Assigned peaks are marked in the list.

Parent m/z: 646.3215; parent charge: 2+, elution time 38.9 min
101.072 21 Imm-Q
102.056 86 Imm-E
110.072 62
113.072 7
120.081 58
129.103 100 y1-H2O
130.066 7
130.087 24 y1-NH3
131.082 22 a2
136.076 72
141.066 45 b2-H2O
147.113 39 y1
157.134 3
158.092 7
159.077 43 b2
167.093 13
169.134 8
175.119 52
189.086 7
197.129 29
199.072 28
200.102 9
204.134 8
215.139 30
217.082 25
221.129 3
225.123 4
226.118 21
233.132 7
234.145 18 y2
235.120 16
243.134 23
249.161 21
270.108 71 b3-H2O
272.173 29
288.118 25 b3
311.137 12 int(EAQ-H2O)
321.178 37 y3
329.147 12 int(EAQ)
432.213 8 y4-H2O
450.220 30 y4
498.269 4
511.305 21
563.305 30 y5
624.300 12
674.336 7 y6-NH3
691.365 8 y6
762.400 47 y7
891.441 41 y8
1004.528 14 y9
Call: ASELEAQLESSK
Chance of being right: 99%
PTMs: none
Molecular formula: C53H90N14O23
Calculated monoisotopic mass: 1290.6303 Da
Bond coverage: 10 of 11
Observed mass: 1290.628 Da

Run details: Taxonomy: Arabidopsis thaliana. Sample details: strain: Col-0; material: roots; treatment: naphthyl acetic acid; dose: 5 µM; time: 3 days after treatment (17 days growth); medium: 0.3x Murashige and Skoog, 1% sucrose, liquid; extract: anti-GFP co-immunoprecipitation of crosslinked microsomes. Protease: trypsin. Instrument used: Q Exactive.